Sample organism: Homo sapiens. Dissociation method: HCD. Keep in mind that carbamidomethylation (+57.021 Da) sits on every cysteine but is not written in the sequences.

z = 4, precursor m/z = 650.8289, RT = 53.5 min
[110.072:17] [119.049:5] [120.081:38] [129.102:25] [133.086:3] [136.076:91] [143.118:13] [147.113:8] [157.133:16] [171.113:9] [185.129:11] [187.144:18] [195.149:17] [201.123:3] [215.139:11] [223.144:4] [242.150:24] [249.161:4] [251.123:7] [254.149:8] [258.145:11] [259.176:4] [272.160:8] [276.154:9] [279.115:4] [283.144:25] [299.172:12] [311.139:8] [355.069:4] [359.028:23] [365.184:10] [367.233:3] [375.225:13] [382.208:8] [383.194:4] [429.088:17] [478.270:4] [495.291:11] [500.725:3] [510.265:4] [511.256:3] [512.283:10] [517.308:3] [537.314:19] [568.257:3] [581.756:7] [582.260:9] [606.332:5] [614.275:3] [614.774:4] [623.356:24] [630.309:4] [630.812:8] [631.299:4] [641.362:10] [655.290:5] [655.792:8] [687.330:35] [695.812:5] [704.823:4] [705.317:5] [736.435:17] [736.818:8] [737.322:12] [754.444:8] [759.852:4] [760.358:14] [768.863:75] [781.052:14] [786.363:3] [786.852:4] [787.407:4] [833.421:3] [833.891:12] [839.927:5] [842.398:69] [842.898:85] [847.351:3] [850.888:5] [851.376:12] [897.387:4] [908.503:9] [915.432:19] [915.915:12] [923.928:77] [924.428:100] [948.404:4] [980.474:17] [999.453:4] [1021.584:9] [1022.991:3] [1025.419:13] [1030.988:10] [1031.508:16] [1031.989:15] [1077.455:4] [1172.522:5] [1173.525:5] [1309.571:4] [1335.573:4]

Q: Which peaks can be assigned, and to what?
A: 147.113 = y1 +K, 276.154 = y2 +E, 375.225 = y3 +V, 512.283 = y4 +H, 787.407 = y6 +FQ, 630.309 = y10++, 687.330 = y11++ +N, 768.863 = y12++ +Y, 842.398 = y13++ +F, 923.928 = y14++ +Y, 980.474 = y15++ +I, 1030.988 = y16++ +T, 242.150 = b3 +AGL, 641.362 = b7, 754.444 = b8 +I, 129.102 = y1-H2O, 258.145 = y2-H2O, 759.852 = y12-H2O++, 833.891 = y13-NH3++, 623.356 = b7-H2O, 736.435 = b8-H2O, 143.118 = int. GL-CO, 171.113 = int. GL, 187.144 = int. LT-CO, 215.139 = int. LT, 254.149 = int. GLT-H2O, 272.160 = int. GLT, 283.144 = int. YF-CO, 299.172 = int. GLQ, 311.139 = int. YF, 110.072 = immonium H, 120.081 = immonium F, 136.076 = immonium Y, 842.898 = y13++ isotope, 924.428 = y14++ isotope

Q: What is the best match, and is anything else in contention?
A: AGLQGLTIYFYNSNRDFQHVEK (0.99)

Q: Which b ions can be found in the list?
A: b3, b7 and b8.